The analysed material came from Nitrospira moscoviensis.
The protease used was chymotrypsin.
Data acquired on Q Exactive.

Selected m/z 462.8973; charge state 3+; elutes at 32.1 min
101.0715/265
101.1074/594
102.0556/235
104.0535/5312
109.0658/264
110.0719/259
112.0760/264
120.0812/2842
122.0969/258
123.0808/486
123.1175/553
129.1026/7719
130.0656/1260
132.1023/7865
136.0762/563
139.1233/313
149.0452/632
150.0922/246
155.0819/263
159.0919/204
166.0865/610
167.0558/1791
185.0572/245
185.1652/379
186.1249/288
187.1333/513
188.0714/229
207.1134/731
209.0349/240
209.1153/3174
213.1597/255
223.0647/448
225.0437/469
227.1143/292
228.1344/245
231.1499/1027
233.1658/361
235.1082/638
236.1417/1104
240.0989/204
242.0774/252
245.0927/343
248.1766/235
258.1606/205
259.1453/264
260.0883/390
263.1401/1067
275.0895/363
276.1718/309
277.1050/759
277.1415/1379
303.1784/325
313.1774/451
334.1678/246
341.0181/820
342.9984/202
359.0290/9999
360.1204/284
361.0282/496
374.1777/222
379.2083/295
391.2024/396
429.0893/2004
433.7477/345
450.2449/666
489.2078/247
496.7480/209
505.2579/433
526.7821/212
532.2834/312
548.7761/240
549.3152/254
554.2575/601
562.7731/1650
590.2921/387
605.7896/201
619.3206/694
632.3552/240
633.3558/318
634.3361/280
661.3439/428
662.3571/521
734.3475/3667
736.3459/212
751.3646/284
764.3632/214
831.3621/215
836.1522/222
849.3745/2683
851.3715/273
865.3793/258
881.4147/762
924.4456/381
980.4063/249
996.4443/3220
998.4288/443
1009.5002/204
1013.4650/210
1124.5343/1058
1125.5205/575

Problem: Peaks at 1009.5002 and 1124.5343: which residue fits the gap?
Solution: The match is aspartate (D): gap 115.0341, residue mass 115.0269.

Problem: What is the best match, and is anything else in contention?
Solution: KFDSRFLDDML
Reliability: firm, 99%

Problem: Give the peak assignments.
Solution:
  101.1074 a1
  104.0535 imm. M
  120.0812 imm. F
  132.1023 y1
  248.1766 a2
  258.1606 b2-H2O
  259.1453 b2-NH3
  263.1401 y2
  276.1718 b2
  374.1777 b3-NH3
  391.2024 b3
  496.7480 b8-NH3++
  505.2579 b8++
  554.2575 b9-NH3++
  562.7731 b9++
  634.3361 b5
  764.3632 b6-NH3
  1009.5002 b8
  1124.5343 b9